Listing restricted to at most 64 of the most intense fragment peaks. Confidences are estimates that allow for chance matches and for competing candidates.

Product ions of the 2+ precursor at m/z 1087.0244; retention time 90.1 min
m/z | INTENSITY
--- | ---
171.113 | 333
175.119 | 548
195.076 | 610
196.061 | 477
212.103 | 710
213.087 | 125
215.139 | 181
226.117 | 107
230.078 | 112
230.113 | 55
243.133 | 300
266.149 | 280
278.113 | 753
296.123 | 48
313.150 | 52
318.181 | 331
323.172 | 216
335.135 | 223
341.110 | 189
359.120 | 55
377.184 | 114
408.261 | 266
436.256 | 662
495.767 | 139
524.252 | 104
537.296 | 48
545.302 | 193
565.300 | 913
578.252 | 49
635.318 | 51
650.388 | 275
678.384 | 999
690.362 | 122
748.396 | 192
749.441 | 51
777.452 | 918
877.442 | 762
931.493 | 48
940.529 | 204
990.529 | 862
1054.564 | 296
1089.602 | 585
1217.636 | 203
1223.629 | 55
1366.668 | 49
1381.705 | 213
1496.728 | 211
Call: NPTPPAGIEIVYNYGLEDNP - 90%
Precursor mass error: -1.5 ppm | Explained intensity: 48% | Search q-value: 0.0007 | Residues whose order the peaks leave open: N1-P2, P4-G7, Y12-D18, N19-P20
Peak annotations:
m/z 195.08: b2-NH3
m/z 212.10: b2
m/z 213.09: y2-NH3
m/z 226.12: int PAG
m/z 230.11: y2
m/z 266.15: int PPA
m/z 296.12: b3-NH3
m/z 313.15: b3
m/z 323.17: int PPAG
m/z 335.14: int NYG
m/z 341.11: int EDN-H2O
m/z 359.12: int EDN
m/z 377.18: int VYN
m/z 436.26: int PPAGI
m/z 565.30: int PPAGIE
m/z 635.32: b7
m/z 748.40: b8
m/z 877.44: b9
m/z 990.53: b10
m/z 1089.60: b11

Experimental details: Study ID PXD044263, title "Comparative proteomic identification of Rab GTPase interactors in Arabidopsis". In terms of species, the sample is from Arabidopsis thaliana. Recorded for this sample: strain: Col-0; material: roots; treatment: naphthyl acetic acid; dose: 5 µM; time: 3 days after treatment (17 days growth); medium: 0.3x Murashige and Skoog, 1% sucrose, liquid; extract: anti-GFP co-immunoprecipitation of crosslinked microsomes. The proteins underwent trypsin digestion. Acquisition was done on Q Exactive.